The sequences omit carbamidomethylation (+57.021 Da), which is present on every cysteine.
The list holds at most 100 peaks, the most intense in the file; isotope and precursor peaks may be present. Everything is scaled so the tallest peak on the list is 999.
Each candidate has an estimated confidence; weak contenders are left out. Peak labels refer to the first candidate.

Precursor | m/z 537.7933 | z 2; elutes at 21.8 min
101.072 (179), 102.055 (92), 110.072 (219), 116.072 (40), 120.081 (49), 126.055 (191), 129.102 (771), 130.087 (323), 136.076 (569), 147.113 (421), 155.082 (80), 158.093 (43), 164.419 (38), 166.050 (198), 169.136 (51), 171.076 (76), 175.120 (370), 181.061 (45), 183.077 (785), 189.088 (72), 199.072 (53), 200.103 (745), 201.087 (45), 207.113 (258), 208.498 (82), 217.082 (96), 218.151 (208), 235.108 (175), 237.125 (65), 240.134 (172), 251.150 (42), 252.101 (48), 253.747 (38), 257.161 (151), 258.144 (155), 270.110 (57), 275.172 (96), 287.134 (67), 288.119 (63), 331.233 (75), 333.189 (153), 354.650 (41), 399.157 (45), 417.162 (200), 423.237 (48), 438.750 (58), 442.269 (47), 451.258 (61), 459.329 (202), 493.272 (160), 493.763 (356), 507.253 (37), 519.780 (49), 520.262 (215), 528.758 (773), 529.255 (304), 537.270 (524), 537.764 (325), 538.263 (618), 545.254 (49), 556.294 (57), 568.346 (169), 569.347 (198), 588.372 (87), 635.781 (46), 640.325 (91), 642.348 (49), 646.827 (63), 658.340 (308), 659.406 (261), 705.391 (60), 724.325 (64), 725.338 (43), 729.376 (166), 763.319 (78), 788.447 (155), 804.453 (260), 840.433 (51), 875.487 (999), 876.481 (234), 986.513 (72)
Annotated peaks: 147.11 (y1 +K), 218.15 (y2 +A), 331.23 (y3 +L), 459.33 (y4 +K), 588.37 (y5 +E), 659.41 (y6 +A), 788.45 (y7 +E), 875.49 (y8 +S), 200.10 (b2 +AQ), 287.13 (b3 +S), 129.10 (y1-H2O), 130.09 (y1-NH3), 986.51 (y9-NH3), 493.27 (y9-H2O++), 493.76 (y9-NH3++), 183.08 (b2-NH3), 270.11 (b3-NH3), 399.16 (b4-NH3), 288.12 (internal SEA), 417.16 (internal SEAE), 442.27 (internal AEKL), 101.07 (imm. Q), 102.06 (imm. E)
Assignment: AQSEAEKLAK (0.99)
Modifications: none
Formula: C45H79N13O17
Calculated monoisotopic mass: 1073.5717 Da
Bonds covered: 8 of 9
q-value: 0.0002
Precursor neutral mass: 1073.572 Da
Order taken from the database: A1-Q2

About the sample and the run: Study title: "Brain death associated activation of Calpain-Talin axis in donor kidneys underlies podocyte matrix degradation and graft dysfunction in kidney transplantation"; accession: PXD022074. The sample was taken from Homo sapiens. Sample conditions: run type: fraction series; material: kidney cortex biopsy, pooled; fraction: gel slice 11. The peptides result from digestion with trypsin. The measurements were made on Q Exactive HF.